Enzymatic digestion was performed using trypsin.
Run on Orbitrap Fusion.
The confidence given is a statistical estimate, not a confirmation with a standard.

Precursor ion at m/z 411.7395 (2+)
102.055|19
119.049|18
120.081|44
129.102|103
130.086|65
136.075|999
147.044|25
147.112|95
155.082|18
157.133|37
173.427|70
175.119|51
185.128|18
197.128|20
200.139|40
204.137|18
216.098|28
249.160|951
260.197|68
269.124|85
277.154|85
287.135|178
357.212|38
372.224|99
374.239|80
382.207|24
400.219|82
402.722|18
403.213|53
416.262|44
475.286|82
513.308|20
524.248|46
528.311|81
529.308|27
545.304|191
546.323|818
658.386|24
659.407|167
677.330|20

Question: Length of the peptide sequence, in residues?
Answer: Number of residues: 7.

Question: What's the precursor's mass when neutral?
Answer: With 1.00728 as the proton mass, (m/z − 1.00728) × 2 = 821.464 Da.

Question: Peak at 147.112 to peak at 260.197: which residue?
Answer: They sit 113.085 apart, and that matches leucine or isoleucine (L/I) (residue mass 113.084).

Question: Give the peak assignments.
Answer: 147.112: y1 | 260.197: y2 | 374.239: y3 | 475.286: y4 | 546.323: y5 | 659.407: y6 | 277.154: b2 | 129.102: y1-H2O | 130.086: y1-NH3 | 357.212: y3-NH3 | 528.311: y5-H2O | 249.160: a2 | 157.133: internal IA-CO | 185.128: internal IA | 216.098: internal TN | 269.124: internal ATN-H2O | 287.135: internal ATN | 400.219: internal IATN | 136.075: immonium Y

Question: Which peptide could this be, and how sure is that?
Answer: YIATNIK - 0.99

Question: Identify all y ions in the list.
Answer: y1, y2, y3, y4, y5 and y6.

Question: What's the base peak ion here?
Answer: The ion immonium Y gives the peak at m/z 136.075; it corresponds to the immonium ion of tyrosine.

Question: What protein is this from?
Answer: Chromosomal replication initiator protein DnaA (dnaA, A0A3E2V1T2, Enterocloster citroniae), residues 311 to 317 (not unique: other genes encoding it, 2).